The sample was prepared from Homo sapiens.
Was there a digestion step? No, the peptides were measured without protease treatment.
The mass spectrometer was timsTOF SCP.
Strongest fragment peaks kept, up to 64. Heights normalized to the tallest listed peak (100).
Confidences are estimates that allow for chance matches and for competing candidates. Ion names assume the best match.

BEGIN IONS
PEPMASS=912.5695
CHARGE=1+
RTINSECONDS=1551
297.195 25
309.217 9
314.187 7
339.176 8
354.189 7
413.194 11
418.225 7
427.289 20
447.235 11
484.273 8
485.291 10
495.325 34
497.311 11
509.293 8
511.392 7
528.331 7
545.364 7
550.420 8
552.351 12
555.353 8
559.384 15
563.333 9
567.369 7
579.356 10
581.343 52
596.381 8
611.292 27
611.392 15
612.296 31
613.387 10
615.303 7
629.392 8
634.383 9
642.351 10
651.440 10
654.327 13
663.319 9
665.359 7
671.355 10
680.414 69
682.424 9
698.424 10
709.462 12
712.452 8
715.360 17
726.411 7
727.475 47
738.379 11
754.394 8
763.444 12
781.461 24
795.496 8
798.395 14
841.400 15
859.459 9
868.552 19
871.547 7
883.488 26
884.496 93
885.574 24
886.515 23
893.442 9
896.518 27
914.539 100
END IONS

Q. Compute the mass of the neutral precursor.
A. Take the m/z, subtract 1.00728, multiply what remains by 1, and you get 911.562 Da.

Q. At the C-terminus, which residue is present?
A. Leucine or isoleucine, i.e. L/I.

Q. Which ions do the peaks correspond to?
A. 559.384 = y5, 727.475 = y7 +PA, 581.343 = b6, 680.414 = b7 +V, 781.461 = b8 +T, 709.462 = y7-H2O, 563.333 = b6-H2O, 763.444 = b8-H2O, 297.195 = PAK internal, 495.325 = PAKVV internal, 596.381 = PAKVVT internal

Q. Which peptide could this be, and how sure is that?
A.
* GQPAKVVTI (0.99)

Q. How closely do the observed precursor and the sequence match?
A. Taking 912.5513 as the calculated m/z, the error equals +20.0 ppm.